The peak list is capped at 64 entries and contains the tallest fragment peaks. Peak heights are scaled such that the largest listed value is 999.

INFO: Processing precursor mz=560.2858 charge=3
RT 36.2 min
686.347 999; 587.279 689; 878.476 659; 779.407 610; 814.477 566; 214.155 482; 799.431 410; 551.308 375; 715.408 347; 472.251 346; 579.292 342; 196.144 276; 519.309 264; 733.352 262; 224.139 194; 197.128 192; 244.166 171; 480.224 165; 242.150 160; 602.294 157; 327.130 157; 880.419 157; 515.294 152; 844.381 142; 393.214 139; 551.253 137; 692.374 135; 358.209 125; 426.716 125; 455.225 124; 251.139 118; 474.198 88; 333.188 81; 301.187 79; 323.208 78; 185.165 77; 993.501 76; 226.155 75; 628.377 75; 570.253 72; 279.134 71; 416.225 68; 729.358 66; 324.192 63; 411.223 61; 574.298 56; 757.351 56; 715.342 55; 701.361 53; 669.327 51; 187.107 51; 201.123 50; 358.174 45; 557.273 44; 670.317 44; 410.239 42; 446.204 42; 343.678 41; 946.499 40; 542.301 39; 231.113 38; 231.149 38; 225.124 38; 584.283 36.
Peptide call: YVKP(ox)NDFLVDNGGPK, tentative
Precursor neutral mass: 1677.836 Da
Fragment annotation: 244.166 is y2 | 301.187 is y3 | 358.209 is y4 | 472.251 is y5 | 587.279 is y6 | 686.347 is y7 | 343.678 is y7^2+ | 799.431 is y8 | 946.499 is y9 | 733.352 is b6 | 880.419 is b7 | 993.501 is b8 | 226.155 is y2-H2O | 455.225 is y5-NH3 | 570.253 is y6-NH3 | 669.327 is y7-NH3 | 715.342 is b6-H2O | 358.174 is b6-H2O^2+

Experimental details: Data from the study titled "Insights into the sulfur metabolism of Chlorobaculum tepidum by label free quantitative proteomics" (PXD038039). The sample analysed here came from Chlorobaculum tepidum TLS. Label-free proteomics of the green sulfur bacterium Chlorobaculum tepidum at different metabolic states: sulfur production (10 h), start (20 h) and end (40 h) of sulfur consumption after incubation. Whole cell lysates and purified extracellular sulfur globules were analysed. Conditions of this sample: material: extracellular sulfur globules; time: 20 hours post incubation. Digestion protease: trypsin. Spectra were acquired by HCD fragmentation.